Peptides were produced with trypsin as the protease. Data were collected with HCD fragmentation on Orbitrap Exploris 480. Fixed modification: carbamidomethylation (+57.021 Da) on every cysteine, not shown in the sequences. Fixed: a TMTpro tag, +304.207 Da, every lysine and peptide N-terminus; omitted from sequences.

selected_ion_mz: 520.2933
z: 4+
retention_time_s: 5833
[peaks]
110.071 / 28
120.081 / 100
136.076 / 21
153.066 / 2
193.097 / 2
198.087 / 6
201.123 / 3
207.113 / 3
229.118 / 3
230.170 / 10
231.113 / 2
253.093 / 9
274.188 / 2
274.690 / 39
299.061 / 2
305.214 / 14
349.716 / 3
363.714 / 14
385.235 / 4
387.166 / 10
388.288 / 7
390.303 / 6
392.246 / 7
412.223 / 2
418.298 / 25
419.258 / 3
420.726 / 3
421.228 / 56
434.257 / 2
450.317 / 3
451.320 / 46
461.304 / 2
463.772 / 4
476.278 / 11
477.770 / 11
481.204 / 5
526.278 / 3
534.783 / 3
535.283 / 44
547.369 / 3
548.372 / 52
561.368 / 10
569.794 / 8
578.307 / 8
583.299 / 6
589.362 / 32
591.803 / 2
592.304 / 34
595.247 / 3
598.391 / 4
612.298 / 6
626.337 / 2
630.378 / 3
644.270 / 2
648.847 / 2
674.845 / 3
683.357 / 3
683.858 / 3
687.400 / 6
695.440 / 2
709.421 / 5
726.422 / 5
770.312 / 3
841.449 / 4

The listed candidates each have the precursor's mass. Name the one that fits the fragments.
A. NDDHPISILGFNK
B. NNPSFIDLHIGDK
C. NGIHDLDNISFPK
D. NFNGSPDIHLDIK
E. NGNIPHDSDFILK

The peptide is NGIHDLDNISFPK (C). Matched ions (b and y): 4 for A, 2 for B, 15 for C, 2 for D and 3 for E.

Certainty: 99%
Fragment ions: 451.320 -> y1 +K | 548.372 -> y2 +P | 274.690 -> y2++ | 695.440 -> y3 +F | 419.258 -> b1 +N | 476.278 -> b2 +G | 589.362 -> b3 +I | 726.422 -> b4 +H | 363.714 -> b4++ | 841.449 -> b5 +D | 421.228 -> b5++ | 477.770 -> b6++ +L | 535.283 -> b7++ +D | 592.304 -> b8++ +N | 648.847 -> b9++ +I | 412.223 -> b5-H2O++ | 526.278 -> b7-H2O++ | 583.299 -> b8-H2O++ | 683.357 -> b10-H2O++ | 561.368 -> a3 | 201.123 -> internal IS | 229.118 -> internal DL | 253.093 -> internal HD | 481.204 -> internal HDLD | 110.071 -> immonium H | 120.081 -> immonium F | 305.214 -> cleaved tag | 683.858 -> b10-H2O++ iso1